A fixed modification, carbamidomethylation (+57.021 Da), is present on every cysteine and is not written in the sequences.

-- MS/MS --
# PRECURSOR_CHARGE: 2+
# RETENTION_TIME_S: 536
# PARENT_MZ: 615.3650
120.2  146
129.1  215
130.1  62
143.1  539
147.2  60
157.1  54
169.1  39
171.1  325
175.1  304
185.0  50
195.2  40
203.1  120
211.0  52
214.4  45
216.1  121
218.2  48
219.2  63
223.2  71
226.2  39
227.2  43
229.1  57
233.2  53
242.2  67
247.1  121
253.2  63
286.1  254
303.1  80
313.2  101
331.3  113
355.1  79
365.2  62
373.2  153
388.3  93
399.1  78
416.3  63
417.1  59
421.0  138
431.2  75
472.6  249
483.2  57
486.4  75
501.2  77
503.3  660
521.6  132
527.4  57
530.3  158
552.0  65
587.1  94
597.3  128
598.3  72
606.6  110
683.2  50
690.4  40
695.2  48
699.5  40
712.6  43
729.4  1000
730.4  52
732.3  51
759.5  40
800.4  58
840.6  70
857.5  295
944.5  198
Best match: GLDSQLISLKR (prob. 99%)
Modified residues: none | Chemical formula: C53H96N16O17 | Intensity explained: 62% | Neutral mass: 1228.715 Da | Order not fixed by the main ion series: none
Peak labels:
a2	143.1
y1-H2O	157.1
b2	171.1
y1	175.1
b3	286.1
y2	303.1
b4-H2O	355.1
y6++	365.2
b4	373.2
y3	416.3
y8++	472.6
b5-H2O	483.2
b5	501.2
y4	503.3
y9++	530.3
y10++	587.1
b6-NH3	597.3
precursor-H2O++	606.6
y6	729.4
y6 isotope	730.4
y7	857.5
y8	944.5

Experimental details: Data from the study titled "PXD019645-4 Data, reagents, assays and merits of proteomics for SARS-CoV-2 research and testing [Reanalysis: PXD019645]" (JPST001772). Proteins were subjected to digestion with trypsin. Data acquired on Orbitrap Fusion Lumos. The fragment scans are low resolution (about ±0.5 m/z).